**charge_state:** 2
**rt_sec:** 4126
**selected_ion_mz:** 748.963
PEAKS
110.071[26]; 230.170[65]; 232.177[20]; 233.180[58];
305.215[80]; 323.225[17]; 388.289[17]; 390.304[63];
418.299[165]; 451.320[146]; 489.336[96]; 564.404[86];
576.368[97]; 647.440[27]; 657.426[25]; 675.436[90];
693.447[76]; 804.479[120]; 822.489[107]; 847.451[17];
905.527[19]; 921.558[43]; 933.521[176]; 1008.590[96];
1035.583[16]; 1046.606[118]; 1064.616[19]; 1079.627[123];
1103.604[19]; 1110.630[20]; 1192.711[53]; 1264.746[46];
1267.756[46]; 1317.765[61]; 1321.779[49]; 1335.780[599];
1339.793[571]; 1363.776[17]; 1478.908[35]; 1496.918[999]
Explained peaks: y1+ = 451.320; y2+ = 564.404; y3+ = 693.447; y4+ = 822.489; y5+ = 921.558; y6+ = 1008.590; y7+ = 1079.627; b1+ = 418.299; b2+ = 489.336; b3+ = 576.368; b4+ = 675.436; b5+ = 804.479; b6+ = 933.521; b7+ = 1046.606; b4-H2O+ = 657.426; a1+ = 390.304; a4+ = 647.440; a6+ = 905.527; precursor+ = 1496.918; tag ion = 305.215
Proposed peptide: [+304.2071]-LASVEELK[+304.2071]
Reliability: almost certain, 99%
Other possibilities: none close
Modified residues: a TMTpro tag on the N-terminus and a TMTpro tag on K8
Molecular formula: C55[13C]14H119N11[15N]4O20
Monoisotopic mass: 1495.9107 Da
Intensity explained: 61%
Cleavages seen: 7 of 7
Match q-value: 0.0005
Neutral mass: 1495.911 Da
Cleavage: one end was not made by the enzyme
Residues whose order the peaks leave open: none

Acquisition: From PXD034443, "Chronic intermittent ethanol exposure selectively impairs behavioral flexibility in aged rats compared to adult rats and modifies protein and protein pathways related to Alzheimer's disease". Organism(s): Rattus norvegicus. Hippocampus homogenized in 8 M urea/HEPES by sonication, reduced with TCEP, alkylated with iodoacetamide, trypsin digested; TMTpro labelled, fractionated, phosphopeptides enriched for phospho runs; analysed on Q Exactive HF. Sample conditions: material: hippocampus; time: aged (70 weeks old at start); tmt mix: ethanol gavage and water gavage rats; fraction: 4. Proteolysis: trypsin. Mass spectrometer: Q Exactive HF.